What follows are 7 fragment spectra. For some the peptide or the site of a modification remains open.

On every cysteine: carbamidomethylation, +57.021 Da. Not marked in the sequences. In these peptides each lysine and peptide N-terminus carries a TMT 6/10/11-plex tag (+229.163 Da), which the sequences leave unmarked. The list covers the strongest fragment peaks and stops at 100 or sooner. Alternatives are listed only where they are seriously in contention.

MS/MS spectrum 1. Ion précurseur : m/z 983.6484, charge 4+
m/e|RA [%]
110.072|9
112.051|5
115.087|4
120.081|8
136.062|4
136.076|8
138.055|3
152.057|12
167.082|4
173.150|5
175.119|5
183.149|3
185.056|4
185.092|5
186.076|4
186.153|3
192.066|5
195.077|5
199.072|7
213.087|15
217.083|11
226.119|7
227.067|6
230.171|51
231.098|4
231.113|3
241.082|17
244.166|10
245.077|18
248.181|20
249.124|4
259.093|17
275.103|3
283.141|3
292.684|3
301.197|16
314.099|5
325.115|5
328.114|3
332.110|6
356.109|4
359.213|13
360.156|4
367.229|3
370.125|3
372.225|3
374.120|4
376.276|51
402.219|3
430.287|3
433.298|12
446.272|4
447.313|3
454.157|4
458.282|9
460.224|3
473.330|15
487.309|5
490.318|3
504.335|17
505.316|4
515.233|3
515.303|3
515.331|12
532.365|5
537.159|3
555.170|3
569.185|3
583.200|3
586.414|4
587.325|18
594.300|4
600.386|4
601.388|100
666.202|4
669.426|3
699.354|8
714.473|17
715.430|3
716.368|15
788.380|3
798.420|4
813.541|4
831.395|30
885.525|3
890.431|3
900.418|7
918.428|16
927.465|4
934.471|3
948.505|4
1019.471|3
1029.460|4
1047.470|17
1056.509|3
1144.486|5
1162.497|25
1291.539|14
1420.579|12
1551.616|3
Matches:
- EVEEDSEDEEMSEDEDDS[Phospho]S[Phospho]GEEEVVIPQK | doubtful, 35%
- EVEEDSEDEEMS[Phospho]EDEDDS[Phospho]SGEEEVVIPQK | doubtful, 35%
- EVEEDSEDEEMS[Phospho]EDEDDSS[Phospho]GEEEVVIPQK | doubtful, 30%
The doubt is over which residue is modified.
Peaks accounted for, assuming the first: 601.388 -> y3+, 230.171 -> whole tag, 376.276 -> y1+, 831.395 -> b5+, 1162.497 -> b8+, 245.077 -> int ED, 587.325 -> b3+, 241.082 -> int EE-H2O, 259.093 -> int EE, 1047.470 -> b7+, 714.473 -> y4+, 504.335 -> y2+, 301.197 -> y3++, 918.428 -> b6+, 716.368 -> b4+, 1291.539 -> b9+, 359.213 -> b1+, 1420.579 -> b10+, 217.083 -> int SE, 458.282 -> b2+, 900.418 -> b6-H2O+, 199.072 -> int SE-H2O, 226.119 -> int PQ, 227.067 -> int ED-H2O, 332.110 -> int EDS, 314.099 -> int EDS-H2O, 487.309 -> y2-NH3+, 1144.486 -> b8-H2O+, 356.109 -> int EED-H2O, 374.120 -> int EED, 813.541 -> y5+, 1029.460 -> b7-H2O+, 231.098 -> int EE-CO, 1019.471 -> a7+, 430.287 -> a2+, 1551.616 -> b11+, 292.684 -> y3-NH3++, 890.431 -> a6+

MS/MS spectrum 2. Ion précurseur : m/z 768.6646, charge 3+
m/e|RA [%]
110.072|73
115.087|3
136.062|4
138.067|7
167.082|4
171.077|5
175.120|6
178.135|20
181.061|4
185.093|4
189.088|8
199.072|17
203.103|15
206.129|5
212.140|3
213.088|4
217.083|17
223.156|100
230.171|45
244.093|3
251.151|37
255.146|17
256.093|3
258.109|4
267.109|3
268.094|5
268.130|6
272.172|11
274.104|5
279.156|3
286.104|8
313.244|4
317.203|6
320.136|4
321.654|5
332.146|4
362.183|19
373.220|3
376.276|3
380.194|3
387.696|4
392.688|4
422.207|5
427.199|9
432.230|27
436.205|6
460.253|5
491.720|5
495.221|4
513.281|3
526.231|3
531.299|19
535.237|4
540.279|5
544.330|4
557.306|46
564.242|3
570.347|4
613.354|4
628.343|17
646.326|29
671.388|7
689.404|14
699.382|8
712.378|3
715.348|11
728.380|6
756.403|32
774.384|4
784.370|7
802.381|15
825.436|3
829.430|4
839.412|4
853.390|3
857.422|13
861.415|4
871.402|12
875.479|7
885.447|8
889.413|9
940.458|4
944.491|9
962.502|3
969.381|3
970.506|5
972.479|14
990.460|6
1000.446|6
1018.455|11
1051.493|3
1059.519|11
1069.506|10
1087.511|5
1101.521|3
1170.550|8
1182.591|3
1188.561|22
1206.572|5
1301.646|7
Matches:
- SDVDS[Phospho]SSESESEGAAPSTPR | leaning, 70%
- SDVDSS[Phospho]SESESEGAAPSTPR | doubtful, 20%
- SDVDSSS[Phospho]ESESEGAAPSTPR | doubtful, 10%
The doubt is over which residue is modified.
Peaks accounted for, assuming the first: 557.306 -> y5+, 230.171 -> whole tag, 756.403 -> y8+, 646.326 -> b4+, 432.230 -> b2+, 1188.561 -> y12+, 531.299 -> b3+, 255.146 -> y2-NH3+, 628.343 -> y6+, 802.381 -> b6-H3PO4+, 972.479 -> y10+, 1018.455 -> b8-H3PO4+, 715.348 -> b5-H3PO4+, 272.172 -> y2+, 889.413 -> b7-H3PO4+, 1170.550 -> y12-H2O+, 699.382 -> y7+, 885.447 -> y9+, 175.120 -> y1+, 317.203 -> b1+, 460.253 -> y4+, 274.104 -> int SEG, 540.279 -> y5-NH3+, 258.109 -> int EGA, 279.156 -> y5++, 969.381 -> b7-H2O+, 373.220 -> y3+, 256.093 -> int SEG-H2O, 1101.521 -> y11+

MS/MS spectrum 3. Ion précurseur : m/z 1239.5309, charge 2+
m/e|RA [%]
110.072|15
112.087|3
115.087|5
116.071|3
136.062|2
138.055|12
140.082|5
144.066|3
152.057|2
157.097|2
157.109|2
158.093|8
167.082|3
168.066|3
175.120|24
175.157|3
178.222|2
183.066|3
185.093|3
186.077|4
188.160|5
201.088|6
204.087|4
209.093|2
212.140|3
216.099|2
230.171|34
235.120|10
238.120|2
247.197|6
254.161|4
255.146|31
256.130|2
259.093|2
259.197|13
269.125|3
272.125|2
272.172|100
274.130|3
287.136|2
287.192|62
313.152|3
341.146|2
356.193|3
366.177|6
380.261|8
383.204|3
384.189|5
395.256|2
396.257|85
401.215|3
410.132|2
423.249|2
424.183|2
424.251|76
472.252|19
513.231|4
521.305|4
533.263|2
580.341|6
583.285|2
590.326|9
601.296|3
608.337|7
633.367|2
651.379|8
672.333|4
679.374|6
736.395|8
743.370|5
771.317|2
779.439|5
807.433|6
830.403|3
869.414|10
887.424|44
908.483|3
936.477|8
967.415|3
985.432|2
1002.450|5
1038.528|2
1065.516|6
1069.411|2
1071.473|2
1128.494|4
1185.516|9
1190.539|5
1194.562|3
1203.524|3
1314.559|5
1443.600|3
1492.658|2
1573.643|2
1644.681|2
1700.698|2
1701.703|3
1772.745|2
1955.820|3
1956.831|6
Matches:
- GHPSAGAEEEGGS[Phospho]DGSAAEAEPR picked at isotope +1 | confident, 99%
Peaks accounted for: 272.172 -> y2+, 396.257 -> a2+, 424.251 -> b2+, 287.192 -> b1+, 887.424 -> y9+, 230.171 -> whole tag, 255.146 -> y2-NH3+, 175.120 -> y1+, 472.252 -> y4+, 110.072 -> H immonium, 259.197 -> a1+, 235.120 -> int HP, 869.414 -> y9-H2O+, 590.326 -> b4-H2O+, 1185.516 -> y13-H3PO4+, 651.379 -> a5+, 736.395 -> b6+, 158.093 -> y1-NH3+, 936.477 -> b8+, 608.337 -> b4+, 1956.831 -> y21-H3PO4+ isotope, 679.374 -> b5+, 201.088 -> int AE, 807.433 -> b7+, 1065.516 -> b9+, 580.341 -> a4+, 384.189 -> y3-NH3+, 743.370 -> y7+, 1314.559 -> y14-H3PO4+, 1002.450 -> y10+, 779.439 -> a7+, 521.305 -> b3+, 672.333 -> y6+, 254.161 -> y2-H2O+, 513.231 -> int PSAGAE, 1128.494 -> y12-H3PO4+, 1194.562 -> b10+, 383.204 -> y3-H2O+, 167.082 -> int PS-H2O, 401.215 -> y3+, 112.087 -> R-NH3 immonium, 601.296 -> y5+, 1443.600 -> y15-H3PO4+, 313.152 -> int PSAG, 1955.820 -> y21-H3PO4+, 908.483 -> a8+, 830.403 -> y8+, 1701.703 -> y18-H3PO4+ isotope, 185.093 -> int PS, 259.093 -> int EE, 238.120 -> int PSA-H2O, 985.432 -> y10-NH3+, 1492.658 -> b14-H3PO4+, 1700.698 -> y18-H3PO4+, 216.099 -> int SAG, 256.130 -> int PSA, 1071.473 -> y11-H3PO4+, 157.097 -> int PS-CO, 287.136 -> int SAGA, 272.125 -> int AAE, 583.285 -> y5-H2O+, 157.109 -> y1-H2O+

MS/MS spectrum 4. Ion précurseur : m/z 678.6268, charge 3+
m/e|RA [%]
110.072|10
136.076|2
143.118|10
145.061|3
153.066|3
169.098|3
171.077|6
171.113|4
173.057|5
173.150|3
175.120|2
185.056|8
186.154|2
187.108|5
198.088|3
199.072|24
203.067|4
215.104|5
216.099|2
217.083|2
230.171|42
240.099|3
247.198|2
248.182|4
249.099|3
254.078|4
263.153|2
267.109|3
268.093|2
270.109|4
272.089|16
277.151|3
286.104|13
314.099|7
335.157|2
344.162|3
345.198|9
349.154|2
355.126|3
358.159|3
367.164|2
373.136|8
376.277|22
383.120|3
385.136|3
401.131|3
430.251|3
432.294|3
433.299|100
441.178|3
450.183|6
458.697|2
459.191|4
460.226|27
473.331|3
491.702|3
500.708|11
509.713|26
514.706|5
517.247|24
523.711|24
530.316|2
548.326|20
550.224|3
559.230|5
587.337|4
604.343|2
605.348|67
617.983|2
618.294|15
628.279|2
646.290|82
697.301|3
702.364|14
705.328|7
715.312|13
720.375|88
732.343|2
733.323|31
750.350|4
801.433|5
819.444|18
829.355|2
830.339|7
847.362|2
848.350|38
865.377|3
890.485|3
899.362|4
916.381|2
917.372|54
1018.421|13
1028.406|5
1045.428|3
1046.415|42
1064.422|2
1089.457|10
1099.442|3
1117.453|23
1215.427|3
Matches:
- DDGQ[Deamidated]SDS[Phospho]Q[Deamidated]AVDGDGK | confident, 99%
Peaks accounted for: 433.299 -> y2+, 720.375 -> y5+, 646.290 -> b4+, 605.348 -> y4+, 917.372 -> b7-H3PO4+, 230.171 -> whole tag, 1046.415 -> b8-H3PO4+, 848.350 -> b6+, 733.323 -> b5+, 460.226 -> b2+, 199.072 -> int Q[Deamidated]S-H2O, 517.247 -> b3+, 1117.453 -> b9-H3PO4+, 376.277 -> y1+, 548.326 -> y3+, 819.444 -> y6+, 618.294 -> a4+, 702.364 -> y5-H2O+, 715.312 -> b5-H2O+, 143.118 -> int AV-CO, 345.198 -> b1+, 185.056 -> int SD-H2O, 830.339 -> b6-H2O+, 705.328 -> a5+, 215.104 -> int VD, 173.057 -> int DG, 187.108 -> int VD-CO, 801.433 -> y6-H2O+, 587.337 -> y4-H2O+, 203.067 -> int SD, 171.113 -> int AV, 145.061 -> int DG-CO, 1215.427 -> b9+, 890.485 -> y7+, 217.083 -> int Q[Deamidated]S, 628.279 -> b4-H2O+, 530.316 -> y3-H2O+

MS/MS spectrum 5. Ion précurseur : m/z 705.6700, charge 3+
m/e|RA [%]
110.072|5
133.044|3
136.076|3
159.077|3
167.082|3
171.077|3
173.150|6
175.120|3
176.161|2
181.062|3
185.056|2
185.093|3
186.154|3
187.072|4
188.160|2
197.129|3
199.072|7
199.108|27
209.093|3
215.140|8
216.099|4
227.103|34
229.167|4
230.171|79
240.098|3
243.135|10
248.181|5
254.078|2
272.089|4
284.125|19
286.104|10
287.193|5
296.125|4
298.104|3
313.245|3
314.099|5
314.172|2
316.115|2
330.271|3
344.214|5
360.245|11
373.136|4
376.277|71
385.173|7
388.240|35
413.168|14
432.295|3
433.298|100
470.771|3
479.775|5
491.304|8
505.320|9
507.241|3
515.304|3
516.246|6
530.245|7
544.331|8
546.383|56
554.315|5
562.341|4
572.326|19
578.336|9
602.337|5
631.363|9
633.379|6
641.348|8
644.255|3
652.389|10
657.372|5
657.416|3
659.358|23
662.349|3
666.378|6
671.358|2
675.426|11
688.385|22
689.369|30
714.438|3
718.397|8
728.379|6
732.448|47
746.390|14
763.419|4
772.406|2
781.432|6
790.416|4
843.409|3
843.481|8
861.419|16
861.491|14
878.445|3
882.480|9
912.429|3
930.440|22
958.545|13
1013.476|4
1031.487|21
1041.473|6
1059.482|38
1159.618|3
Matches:
- GTPSSSDS[Phospho]EPEGELGK | confident, 99%
Peaks accounted for: 433.298 -> y2+, 230.171 -> whole tag, 376.277 -> y1+, 546.383 -> y3+, 732.448 -> y5+, 1059.482 -> b9-H3PO4+, 388.240 -> b2+, 227.103 -> int EP, 199.108 -> int TP, 659.358 -> b5+, 930.440 -> b8-H3PO4+, 572.326 -> b4+, 284.125 -> int PEG, 861.419 -> b7+, 413.168 -> int EPEG, 746.390 -> b6+, 861.491 -> y6+, 958.545 -> y7+, 675.426 -> y4+, 360.245 -> a2+, 243.135 -> int EL, 631.363 -> a5+, 718.397 -> a6+, 544.331 -> a4+, 641.348 -> b5-H2O+, 843.481 -> y6-H2O+, 215.140 -> int EL-CO, 728.379 -> b6-H2O+, 554.315 -> b4-H2O+, 479.775 -> y7++, 287.193 -> b1+, 187.072 -> int EG, 714.438 -> y5-H2O+, 843.409 -> b7-H2O+, 209.093 -> int EP-H2O, 185.093 -> int PS, 167.082 -> int PS-H2O, 657.416 -> y4-H2O+, 159.077 -> int EG-CO, 298.104 -> int EGE-H2O, 470.771 -> y7-H2O++, 316.115 -> int EGE

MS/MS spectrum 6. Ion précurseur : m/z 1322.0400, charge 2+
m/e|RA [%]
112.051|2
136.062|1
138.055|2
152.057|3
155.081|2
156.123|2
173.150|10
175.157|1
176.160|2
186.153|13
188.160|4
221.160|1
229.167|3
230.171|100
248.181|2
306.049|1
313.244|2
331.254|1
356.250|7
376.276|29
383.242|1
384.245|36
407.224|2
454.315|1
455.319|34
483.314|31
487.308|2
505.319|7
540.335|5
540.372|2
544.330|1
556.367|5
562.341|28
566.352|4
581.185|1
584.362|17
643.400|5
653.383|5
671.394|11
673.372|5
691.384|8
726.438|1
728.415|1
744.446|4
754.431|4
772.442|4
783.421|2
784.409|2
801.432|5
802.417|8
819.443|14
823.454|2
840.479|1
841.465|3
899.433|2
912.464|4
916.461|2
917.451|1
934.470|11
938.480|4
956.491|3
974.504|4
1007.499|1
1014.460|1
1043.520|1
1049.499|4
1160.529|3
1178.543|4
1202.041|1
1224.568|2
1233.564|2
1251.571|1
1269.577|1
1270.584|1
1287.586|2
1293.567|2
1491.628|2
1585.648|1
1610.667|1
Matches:
- PGVTSTS[Phospho]DS[Phospho]EDEDDQEGEK | fairly confident, 90%
- PGVTST[Phospho]SDS[Phospho]EDEDDQEGEK | doubtful, 5%
The doubt is over which residue is modified.
Peaks accounted for, assuming the first: 230.171 -> whole tag, 384.245 -> b2+, 455.319 -> a3+, 483.314 -> b3+, 376.276 -> y1+, 562.341 -> y3+, 584.362 -> b4+, 819.443 -> y5+, 934.470 -> y6+, 671.394 -> b5+, 802.417 -> y5-NH3+, 691.384 -> y4+, 505.319 -> y2+, 356.250 -> a2+, 643.400 -> a5+, 653.383 -> b5-H2O+, 556.367 -> a4+, 801.432 -> y5-H2O+, 673.372 -> y4-H2O+, 744.446 -> a6+, 566.352 -> b4-H2O+, 1178.543 -> y8+, 754.431 -> b6-H2O+, 772.442 -> b6+, 1049.499 -> y7+, 956.491 -> b8-H3PO4+, 841.465 -> b7-H3PO4+, 1160.529 -> y8-H2O+, 916.461 -> y6-H2O+, 487.308 -> y2-H2O+, 1491.628 -> y11-H3PO4+, 1293.567 -> y9+, 917.451 -> y6-NH3+, 544.330 -> y3-H2O+

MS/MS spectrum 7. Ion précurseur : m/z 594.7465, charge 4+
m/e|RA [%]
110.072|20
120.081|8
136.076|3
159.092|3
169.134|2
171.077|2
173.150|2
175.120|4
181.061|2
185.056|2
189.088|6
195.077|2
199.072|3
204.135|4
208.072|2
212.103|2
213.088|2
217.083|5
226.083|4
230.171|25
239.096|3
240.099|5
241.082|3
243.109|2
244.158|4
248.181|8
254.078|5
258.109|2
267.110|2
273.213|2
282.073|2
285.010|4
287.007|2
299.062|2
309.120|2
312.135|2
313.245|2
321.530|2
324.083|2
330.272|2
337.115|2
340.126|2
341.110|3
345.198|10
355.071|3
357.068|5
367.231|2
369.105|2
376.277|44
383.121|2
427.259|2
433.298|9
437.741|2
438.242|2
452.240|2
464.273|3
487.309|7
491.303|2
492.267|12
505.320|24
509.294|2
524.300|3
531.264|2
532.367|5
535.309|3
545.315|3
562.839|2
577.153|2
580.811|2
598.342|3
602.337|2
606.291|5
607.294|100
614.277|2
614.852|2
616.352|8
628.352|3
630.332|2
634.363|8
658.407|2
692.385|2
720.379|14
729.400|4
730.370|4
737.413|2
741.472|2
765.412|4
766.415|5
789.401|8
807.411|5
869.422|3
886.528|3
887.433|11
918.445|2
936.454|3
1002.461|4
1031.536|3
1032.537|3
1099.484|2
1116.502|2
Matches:
- DFDISEQNDS[Phospho]S[Phospho]DEEK | fairly confident, 95%
Peaks accounted for: 607.294 -> b3+, 376.277 -> y1+, 230.171 -> whole tag, 505.320 -> y2+, 720.379 -> b4+, 492.267 -> b2+, 345.198 -> b1+, 616.352 -> y3-H2O+, 789.401 -> b5-H2O+, 120.081 -> F immonium, 634.363 -> y3+, 487.309 -> y2-H2O+, 189.088 -> int SE-CO, 807.411 -> b5+, 217.083 -> int SE, 240.099 -> int EQ-H2O, 244.158 -> y2-H2O++, 464.273 -> a2+, 199.072 -> int SE-H2O, 936.454 -> b6+, 692.385 -> a4+, 258.109 -> int EQ, 243.109 -> int QN, 918.445 -> b6-H2O+

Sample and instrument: organism=Mus musculus. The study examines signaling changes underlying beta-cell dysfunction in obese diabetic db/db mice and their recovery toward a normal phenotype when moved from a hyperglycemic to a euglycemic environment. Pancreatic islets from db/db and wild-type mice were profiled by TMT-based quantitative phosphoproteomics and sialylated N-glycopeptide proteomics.